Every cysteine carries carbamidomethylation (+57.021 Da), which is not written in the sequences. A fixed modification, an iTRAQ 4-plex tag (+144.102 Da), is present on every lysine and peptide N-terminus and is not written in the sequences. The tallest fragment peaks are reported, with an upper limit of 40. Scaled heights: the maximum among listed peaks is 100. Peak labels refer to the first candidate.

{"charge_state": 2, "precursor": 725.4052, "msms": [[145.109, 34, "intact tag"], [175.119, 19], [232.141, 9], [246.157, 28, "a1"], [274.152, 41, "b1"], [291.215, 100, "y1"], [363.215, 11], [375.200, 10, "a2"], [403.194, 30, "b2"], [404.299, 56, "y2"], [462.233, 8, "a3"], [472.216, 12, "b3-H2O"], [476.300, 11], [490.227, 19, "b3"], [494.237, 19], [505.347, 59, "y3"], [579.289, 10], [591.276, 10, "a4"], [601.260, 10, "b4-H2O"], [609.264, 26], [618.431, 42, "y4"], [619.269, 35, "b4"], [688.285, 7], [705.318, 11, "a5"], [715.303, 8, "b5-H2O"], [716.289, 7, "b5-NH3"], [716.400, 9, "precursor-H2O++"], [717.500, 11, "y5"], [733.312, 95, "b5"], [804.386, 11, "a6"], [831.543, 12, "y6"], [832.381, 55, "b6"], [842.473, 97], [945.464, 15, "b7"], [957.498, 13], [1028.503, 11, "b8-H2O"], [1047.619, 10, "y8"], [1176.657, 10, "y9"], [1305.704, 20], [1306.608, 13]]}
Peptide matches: {"EESENVLTLK": 0.99}
PTMs: only the fixed ones
Elemental formula: C57[13C]6H108N14[15N]2O22
Monoisotopic mass: 1448.7966 Da
Backbone bonds with an ion: 9 of 9
Protein: Serine/threonine-protein phosphatase 2B catalytic subunit gamma isoform (Ppp3cc, P48455)
Observed mass: 1448.796 Da
Residues the ladder does not order: none

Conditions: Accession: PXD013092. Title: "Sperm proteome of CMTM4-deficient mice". Taxon: Mus musculus. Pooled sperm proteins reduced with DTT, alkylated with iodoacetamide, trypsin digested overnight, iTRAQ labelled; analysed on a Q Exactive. Sample details: material: sperm; itraq mix: Cmtm4 knockout and wild type. The protease here was trypsin. Spectrometer: Q Exactive.